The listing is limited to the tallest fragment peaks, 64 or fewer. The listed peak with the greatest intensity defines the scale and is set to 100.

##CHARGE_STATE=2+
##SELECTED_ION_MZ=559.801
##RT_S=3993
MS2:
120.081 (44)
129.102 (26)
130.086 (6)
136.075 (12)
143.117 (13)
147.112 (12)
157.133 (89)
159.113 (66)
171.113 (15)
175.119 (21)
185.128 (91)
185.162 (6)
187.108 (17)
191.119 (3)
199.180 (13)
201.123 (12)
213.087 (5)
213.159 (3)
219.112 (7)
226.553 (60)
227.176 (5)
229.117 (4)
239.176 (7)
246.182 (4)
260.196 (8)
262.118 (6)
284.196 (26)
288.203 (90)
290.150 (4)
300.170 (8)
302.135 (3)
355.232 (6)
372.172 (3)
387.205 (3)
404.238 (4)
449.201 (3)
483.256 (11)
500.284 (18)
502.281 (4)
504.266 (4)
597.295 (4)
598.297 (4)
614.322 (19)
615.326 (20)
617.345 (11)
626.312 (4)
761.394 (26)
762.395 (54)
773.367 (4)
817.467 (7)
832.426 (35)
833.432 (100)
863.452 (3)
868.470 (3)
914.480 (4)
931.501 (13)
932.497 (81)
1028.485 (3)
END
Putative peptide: SVDSILEEVK, tentative, 50%; alternatively SVDSIIEEVK, tentative, 50%
Assigned peaks, taking the likeliest candidate:
932.497 y8+
159.113 a2+
129.102 y1-H2O+
187.108 b2+
147.112 y1+
617.345 y5+
300.170 y5-H2O++
817.467 y7+
130.086 y1-NH3+
246.182 y2+
914.480 y8-H2O+
504.266 y4+
302.135 b3+
Likely co-fragmented peptide: ALVAFNPDLR/2 at m/z 558.31, with y1+ 175.119, b2+ 185.128, b3+ 284.196, y2+ 288.203, b4+ 355.232, y4+ 500.284, y5+ 614.322, y6+ 761.394, y7+ 832.426, y8+ 931.501

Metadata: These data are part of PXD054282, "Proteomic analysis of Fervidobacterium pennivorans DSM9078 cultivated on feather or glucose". The specimen is from Fervidobacterium pennivorans DSM 9078. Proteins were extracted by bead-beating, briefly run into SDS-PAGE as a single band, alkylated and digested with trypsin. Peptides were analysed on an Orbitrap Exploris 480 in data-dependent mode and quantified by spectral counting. Recorded for this sample: strain: DSM 9078; genome: CP003260. The protease here was trypsin. Run on Orbitrap Exploris 480.